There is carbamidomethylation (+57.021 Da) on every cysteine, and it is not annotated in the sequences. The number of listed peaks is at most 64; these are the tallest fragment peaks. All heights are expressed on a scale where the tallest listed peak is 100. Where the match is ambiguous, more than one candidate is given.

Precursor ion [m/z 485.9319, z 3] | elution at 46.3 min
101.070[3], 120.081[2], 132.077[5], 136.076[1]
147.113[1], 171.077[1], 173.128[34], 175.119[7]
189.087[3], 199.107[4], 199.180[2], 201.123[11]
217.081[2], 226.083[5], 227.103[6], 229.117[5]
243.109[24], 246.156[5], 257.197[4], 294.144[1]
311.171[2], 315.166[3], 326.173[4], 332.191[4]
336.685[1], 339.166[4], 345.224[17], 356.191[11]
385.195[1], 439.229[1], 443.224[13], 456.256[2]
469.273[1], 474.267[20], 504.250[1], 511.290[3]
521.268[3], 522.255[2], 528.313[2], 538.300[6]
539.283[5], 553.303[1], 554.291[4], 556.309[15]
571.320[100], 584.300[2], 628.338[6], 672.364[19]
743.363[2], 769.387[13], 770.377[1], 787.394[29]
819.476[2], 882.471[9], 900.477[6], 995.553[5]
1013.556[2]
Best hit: TVNQLIDTPEVAR
Match probability: 99%
PTMs: none
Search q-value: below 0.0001
Source protein: Arginine N-methyltransferase 2 (SMACR_08035, A0A8S8ZNS4)
Measured neutral mass: 1454.774 Da
Order not fixed by the main ion series: T1-V2
Fragment ions: 175.119 -> y1; 246.156 -> y2; 345.224 -> y3; 474.267 -> y4; 571.320 -> y5; 672.364 -> y6; 336.685 -> y6 2+; 787.394 -> y7; 900.477 -> y8; 1013.556 -> y9; 628.338 -> y11 2+; 201.123 -> b2; 315.166 -> b3; 443.224 -> b4; 556.309 -> b5; 456.256 -> y4-H2O; 553.303 -> y5-H2O; 554.291 -> y5-NH3; 769.387 -> y7-H2O; 385.195 -> y7-H2O 2+; 882.471 -> y8-H2O; 995.553 -> y9-H2O; 538.300 -> b5-H2O; 539.283 -> b5-NH3; 173.128 -> a2; 528.313 -> a5; 189.087 -> int DT-CO; 199.107 -> int TP; 217.081 -> int DT; 227.103 -> int PE; 229.117 -> int ID; 243.109 -> int NQ; 326.173 -> int PEV; 356.191 -> int NQL; 469.273 -> int NQLI; 101.070 -> imm Q

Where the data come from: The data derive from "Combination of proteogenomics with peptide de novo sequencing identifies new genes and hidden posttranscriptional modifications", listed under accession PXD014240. The sample derives from Sordaria macrospora. Sample details: strain: R19027 (wild type); genotype: wild type; genome: PRJNA391581; material: mycelium; time: 7 days; medium: BMM liquid medium; method: trypsin digestion, pH 8. Proteins were subjected to digestion with trypsin.